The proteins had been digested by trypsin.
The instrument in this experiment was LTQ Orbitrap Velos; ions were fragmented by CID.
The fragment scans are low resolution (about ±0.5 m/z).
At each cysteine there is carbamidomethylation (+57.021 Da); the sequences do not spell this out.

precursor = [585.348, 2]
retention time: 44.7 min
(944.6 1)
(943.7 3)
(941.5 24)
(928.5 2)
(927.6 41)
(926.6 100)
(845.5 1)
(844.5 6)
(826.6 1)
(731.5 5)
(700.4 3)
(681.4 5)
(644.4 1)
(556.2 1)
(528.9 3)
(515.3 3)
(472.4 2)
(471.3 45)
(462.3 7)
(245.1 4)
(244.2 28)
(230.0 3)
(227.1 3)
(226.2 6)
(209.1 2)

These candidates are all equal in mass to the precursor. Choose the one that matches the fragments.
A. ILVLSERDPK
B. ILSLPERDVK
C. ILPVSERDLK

Pick A, ILVLSERDPK.

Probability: 99%
Annotation: y2-H2O at 226.2, y2 at 244.2, y4 at 515.3, y9^2 at 528.9, y6 at 731.5, y7 at 844.5, y7 isotope at 845.5, b8 at 926.6, b8 isotope at 927.6, y8 at 943.7, y8 isotope at 944.6